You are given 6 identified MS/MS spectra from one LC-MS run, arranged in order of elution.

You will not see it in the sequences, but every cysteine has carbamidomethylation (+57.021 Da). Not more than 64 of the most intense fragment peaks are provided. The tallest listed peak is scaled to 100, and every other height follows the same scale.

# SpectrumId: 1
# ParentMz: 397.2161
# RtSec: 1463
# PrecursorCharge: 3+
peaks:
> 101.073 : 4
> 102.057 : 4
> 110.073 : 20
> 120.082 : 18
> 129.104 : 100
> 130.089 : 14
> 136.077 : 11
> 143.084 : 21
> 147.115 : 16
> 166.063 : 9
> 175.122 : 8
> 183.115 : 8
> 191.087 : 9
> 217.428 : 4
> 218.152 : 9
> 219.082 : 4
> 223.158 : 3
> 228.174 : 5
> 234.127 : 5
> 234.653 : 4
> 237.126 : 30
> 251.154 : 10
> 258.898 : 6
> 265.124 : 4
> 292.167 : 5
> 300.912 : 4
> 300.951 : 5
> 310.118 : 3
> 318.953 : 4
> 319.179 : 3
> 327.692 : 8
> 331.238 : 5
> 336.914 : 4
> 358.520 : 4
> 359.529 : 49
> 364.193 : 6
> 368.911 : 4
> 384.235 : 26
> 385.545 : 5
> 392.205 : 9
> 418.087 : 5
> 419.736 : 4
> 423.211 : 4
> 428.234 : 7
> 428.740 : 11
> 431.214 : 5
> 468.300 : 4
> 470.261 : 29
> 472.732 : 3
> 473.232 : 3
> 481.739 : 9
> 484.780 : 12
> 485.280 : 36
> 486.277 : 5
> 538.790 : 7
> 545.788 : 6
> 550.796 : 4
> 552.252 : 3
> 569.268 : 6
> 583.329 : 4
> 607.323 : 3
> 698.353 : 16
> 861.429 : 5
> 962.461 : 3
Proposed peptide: VKTYDDHIAK
Certainty: 0.99
Bonds covered: 9 of 9
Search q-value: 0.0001
Protein match: MerR family transcriptional regulator (RAK27_09685, A0AAW9JZ91)
Protein's organism: Carnobacterium maltaromaticum
Assigned peaks: [(110.073, "imm H"), (129.104, "y(1)-H2O"), (130.089, "y(1)-NH3"), (136.077, "imm Y"), (147.115, "y(1)"), (218.152, "y(2)"), (228.174, "b(2)"), (234.653, "y(4)²⁺"), (292.167, "y(5)²⁺"), (331.238, "y(3)"), (364.193, "y(9)³⁺"), (431.214, "y(7)²⁺"), (468.300, "y(4)"), (472.732, "y(8)-H2O²⁺"), (473.232, "y(8)-H2O²⁺ isotope"), (481.739, "y(8)²⁺"), (545.788, "y(9)²⁺"), (583.329, "y(5)"), (607.323, "b(5)"), (698.353, "y(6)"), (861.429, "y(7)"), (962.461, "y(8)")]

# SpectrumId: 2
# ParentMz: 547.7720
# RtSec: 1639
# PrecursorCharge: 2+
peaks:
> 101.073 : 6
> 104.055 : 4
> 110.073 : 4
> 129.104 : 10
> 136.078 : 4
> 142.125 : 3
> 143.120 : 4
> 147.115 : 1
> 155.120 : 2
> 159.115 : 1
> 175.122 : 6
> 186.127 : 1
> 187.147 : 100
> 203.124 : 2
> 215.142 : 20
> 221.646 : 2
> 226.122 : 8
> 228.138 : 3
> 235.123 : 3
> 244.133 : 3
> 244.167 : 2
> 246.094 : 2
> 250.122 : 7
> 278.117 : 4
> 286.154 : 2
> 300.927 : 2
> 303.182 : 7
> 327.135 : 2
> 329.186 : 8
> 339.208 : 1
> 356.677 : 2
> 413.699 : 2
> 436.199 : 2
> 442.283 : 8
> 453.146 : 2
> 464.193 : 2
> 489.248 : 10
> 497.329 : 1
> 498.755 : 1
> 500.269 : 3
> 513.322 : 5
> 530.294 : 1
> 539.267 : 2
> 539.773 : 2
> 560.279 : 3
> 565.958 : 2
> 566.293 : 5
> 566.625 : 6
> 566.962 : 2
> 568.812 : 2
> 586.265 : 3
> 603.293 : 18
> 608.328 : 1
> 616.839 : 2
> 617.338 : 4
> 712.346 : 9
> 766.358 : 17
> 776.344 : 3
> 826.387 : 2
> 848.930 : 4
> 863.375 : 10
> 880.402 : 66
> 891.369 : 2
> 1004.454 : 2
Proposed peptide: TINYNGEQR
Certainty: 0.99
Bonds covered: 6 of 8
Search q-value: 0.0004
Protein match: Beta-lactamase (bla, A0AAW9K0Q3)
Protein's organism: Carnobacterium maltaromaticum
Assigned peaks: [(101.073, "imm Q"), (136.078, "imm Y"), (175.122, "y(1)"), (187.147, "a(2)"), (215.142, "b(2)"), (228.138, "internal IN"), (250.122, "internal NY-CO"), (278.117, "internal NY"), (286.154, "y(2)-NH3"), (303.182, "y(2)"), (329.186, "b(3)"), (489.248, "y(4)"), (586.265, "y(5)-NH3"), (603.293, "y(5)"), (766.358, "y(6)"), (863.375, "y(7)-NH3"), (880.402, "y(7)")]

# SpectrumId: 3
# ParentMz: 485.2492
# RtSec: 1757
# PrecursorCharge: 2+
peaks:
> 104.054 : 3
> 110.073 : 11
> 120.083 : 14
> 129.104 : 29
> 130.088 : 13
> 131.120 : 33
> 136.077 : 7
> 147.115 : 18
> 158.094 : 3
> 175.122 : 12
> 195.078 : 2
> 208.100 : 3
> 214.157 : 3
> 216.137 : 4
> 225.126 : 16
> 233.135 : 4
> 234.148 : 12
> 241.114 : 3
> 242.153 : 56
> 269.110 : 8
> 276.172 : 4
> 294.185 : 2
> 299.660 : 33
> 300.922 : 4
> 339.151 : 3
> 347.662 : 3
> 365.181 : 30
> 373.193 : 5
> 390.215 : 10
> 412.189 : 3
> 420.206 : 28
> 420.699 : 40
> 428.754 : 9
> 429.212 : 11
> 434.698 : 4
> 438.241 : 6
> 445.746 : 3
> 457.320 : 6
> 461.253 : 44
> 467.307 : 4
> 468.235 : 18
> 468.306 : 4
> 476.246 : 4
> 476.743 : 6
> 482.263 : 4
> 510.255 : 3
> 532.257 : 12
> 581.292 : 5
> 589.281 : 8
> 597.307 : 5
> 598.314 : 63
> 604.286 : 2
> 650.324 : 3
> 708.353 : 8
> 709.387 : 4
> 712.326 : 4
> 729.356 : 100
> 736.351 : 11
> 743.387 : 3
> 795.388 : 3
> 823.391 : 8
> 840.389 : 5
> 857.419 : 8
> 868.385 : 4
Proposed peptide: RYPDGFSK
Certainty: 0.90
Bonds covered: 5 of 7
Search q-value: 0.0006
Assigned peaks: [(120.083, "imm F"), (129.104, "y(1)-H2O"), (130.088, "y(1)-NH3"), (136.077, "imm Y"), (147.115, "y(1)"), (216.137, "y(2)-H2O"), (234.148, "y(2)"), (438.241, "y(4)"), (476.246, "prec-H2O²⁺"), (532.257, "b(4)"), (589.281, "b(5)"), (650.324, "y(6)"), (708.353, "a(6)"), (736.351, "b(6)"), (795.388, "a(7)"), (823.391, "b(7)")]

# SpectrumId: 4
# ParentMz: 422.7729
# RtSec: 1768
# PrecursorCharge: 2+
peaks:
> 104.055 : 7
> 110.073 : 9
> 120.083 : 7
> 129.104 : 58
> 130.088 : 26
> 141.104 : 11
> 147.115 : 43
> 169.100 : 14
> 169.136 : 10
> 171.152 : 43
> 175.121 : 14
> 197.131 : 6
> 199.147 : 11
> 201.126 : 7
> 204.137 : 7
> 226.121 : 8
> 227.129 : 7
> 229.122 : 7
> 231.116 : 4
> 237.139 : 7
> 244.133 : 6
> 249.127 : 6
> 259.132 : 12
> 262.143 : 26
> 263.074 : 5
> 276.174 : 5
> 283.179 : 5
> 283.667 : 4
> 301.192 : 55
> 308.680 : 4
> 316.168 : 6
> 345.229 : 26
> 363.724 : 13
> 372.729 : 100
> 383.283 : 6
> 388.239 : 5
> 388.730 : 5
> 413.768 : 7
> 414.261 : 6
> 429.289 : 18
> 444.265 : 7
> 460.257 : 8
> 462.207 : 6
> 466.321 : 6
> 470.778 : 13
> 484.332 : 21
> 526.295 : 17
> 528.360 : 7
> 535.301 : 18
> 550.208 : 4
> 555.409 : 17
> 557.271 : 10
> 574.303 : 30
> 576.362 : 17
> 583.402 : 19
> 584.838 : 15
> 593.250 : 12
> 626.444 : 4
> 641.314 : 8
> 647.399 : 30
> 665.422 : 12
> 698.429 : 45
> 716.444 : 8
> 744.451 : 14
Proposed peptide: RLITVDK
Certainty: 0.95
Bonds covered: 4 of 6
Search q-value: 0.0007
Assigned peaks: [(129.104, "y(1)-H2O"), (130.088, "y(1)-NH3"), (147.115, "y(1)"), (244.133, "y(2)-H2O"), (262.143, "y(2)"), (383.283, "b(3)"), (413.768, "prec-H2O²⁺"), (414.261, "prec-NH3²⁺"), (466.321, "b(4)-H2O"), (484.332, "b(4)"), (555.409, "a(5)"), (583.402, "b(5)"), (698.429, "b(6)")]
Likely interfering peptide: VPAFKPGK (2+), giving b(2) 197.131, y(2) 204.137, y(3) 301.192, y(4) 429.289, y(5) 576.362, y(6) 647.399, y(7) 744.451

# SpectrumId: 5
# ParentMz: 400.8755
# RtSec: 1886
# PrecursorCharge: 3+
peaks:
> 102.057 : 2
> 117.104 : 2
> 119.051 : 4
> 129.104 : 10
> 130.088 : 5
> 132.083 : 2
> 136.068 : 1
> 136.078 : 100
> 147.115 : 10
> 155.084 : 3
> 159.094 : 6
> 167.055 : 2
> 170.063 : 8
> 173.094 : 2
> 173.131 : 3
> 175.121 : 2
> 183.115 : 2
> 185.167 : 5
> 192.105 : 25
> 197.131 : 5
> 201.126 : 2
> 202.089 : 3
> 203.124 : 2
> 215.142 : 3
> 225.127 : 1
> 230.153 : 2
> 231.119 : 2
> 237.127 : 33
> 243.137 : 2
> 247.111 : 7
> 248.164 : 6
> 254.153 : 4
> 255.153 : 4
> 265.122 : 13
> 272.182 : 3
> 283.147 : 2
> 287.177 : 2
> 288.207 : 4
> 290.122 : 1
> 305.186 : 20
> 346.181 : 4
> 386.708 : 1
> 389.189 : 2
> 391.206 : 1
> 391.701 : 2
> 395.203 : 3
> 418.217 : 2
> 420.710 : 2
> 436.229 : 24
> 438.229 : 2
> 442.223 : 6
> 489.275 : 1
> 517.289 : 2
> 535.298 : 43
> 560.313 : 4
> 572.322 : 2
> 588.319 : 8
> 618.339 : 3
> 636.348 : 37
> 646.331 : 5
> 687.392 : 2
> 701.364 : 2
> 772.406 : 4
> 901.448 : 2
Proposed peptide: WIEAEDRPGK
Certainty: 0.90
Bonds covered: 5 of 9
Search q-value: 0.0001
Protein match: M3 family oligoendopeptidase (RAK27_06750, A0AAW9JS55)
Protein's organism: Carnobacterium maltaromaticum
Assigned peaks: [(102.057, "imm E"), (129.104, "y(1)-H2O"), (130.088, "y(1)-NH3"), (147.115, "y(1)"), (159.094, "imm W"), (272.182, "a(2)"), (386.708, "y(7)²⁺"), (395.203, "prec-NH3³⁺"), (442.223, "y(8)-H2O²⁺"), (572.322, "y(5)"), (701.364, "y(6)"), (772.406, "y(7)"), (901.448, "y(8)")]
Likely interfering peptide: YTVMGTK (2+), giving y(2) 248.164, b(2) 265.122, y(3) 305.186, y(4) 436.229, y(5) 535.298, y(6) 636.348

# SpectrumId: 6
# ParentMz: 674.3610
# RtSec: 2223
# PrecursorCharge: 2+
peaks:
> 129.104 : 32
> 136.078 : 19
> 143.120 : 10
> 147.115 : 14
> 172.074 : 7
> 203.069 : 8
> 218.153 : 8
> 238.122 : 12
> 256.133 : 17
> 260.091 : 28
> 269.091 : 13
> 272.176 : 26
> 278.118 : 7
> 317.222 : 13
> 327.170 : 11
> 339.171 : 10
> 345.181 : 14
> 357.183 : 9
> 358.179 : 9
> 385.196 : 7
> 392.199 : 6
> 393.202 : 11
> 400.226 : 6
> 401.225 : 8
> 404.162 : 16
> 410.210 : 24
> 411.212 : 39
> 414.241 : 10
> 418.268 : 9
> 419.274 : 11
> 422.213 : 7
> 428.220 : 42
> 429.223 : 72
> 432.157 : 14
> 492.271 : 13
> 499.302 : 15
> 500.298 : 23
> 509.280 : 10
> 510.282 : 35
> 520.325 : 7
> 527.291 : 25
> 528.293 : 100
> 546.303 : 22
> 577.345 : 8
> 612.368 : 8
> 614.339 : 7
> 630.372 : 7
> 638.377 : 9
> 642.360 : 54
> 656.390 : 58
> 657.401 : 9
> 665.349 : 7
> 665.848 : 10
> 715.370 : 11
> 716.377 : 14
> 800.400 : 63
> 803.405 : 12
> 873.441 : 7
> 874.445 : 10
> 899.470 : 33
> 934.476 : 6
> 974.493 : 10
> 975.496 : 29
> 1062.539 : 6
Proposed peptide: KGLDGENVLGM[Oxidation]AK
Certainty: 0.90
Bonds covered: 5 of 12
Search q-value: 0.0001
Protein match: Peptide ABC transporter substrate-binding protein (RAK27_15790, A0AAW9JWV7)
Protein's organism: Carnobacterium maltaromaticum
Assigned peaks: [(129.104, "y(1)-H2O"), (147.115, "y(1)"), (218.153, "y(2)"), (414.241, "b(4)"), (422.213, "y(4)"), (492.271, "b(10)²⁺"), (642.360, "prec-CH4SO²⁺"), (665.349, "prec-H2O²⁺"), (665.848, "prec-NH3²⁺"), (934.476, "y(9)")]
Likely interfering peptide: GNGGYVGEDNIPR (2+), giving b(2) 172.074, y(2) 272.176, y(4) 499.302, y(5) 614.339, y(7) 800.400, y(8) 899.470, y(9) 1062.539

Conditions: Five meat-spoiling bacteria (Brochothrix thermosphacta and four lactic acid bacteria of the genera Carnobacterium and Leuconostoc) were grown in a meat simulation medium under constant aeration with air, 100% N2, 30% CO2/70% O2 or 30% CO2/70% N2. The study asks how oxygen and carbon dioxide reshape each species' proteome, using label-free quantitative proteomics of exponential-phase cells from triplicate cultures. Recorded for this sample: material: bacterial cells; medium: meat simulation medium; time: exponential growth phase. For digestion, trypsin was used. Fragmentation by HCD; spectra measured on Q Exactive HF-X.